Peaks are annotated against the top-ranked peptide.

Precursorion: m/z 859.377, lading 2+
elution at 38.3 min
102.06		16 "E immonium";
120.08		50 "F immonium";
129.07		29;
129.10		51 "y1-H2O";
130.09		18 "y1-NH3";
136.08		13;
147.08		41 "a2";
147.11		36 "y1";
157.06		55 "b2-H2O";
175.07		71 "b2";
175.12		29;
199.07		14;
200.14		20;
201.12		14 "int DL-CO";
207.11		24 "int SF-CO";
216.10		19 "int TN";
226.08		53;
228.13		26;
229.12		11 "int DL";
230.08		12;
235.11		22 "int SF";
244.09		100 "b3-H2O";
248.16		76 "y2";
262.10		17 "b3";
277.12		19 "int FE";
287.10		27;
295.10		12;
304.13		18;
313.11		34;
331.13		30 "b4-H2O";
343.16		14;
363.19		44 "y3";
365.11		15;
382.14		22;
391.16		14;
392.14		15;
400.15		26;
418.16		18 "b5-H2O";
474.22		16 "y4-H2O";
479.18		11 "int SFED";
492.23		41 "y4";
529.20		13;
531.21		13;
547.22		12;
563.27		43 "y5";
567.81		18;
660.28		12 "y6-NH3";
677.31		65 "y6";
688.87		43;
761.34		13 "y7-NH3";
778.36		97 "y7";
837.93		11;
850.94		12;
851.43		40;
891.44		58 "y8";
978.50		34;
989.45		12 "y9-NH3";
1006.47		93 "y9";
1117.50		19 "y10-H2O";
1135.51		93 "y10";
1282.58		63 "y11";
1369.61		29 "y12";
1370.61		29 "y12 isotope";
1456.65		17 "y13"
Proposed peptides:
  SSSSSFEDLTNAEDTK (99%)
Modifications: none; Matched intensity: 71%; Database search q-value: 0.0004; From protein: peptidylprolyl isomerase (zda, Q7K3D4); Species: Drosophila melanogaster; Observed mass: 1716.739 Da

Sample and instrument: Sample origin: Drosophila melanogaster. Experimental condition: strain: w1118; material: ovary; genotype: wild type (control); time: 3-5 days old; treatment: Nxf3 immunoprecipitation; extract: anti-Nxf3 immunoprecipitate, on-bead trypsin digest. Digestion: trypsin. For these measurements the instrument was Q Exactive HF and fragmentation was done by HCD.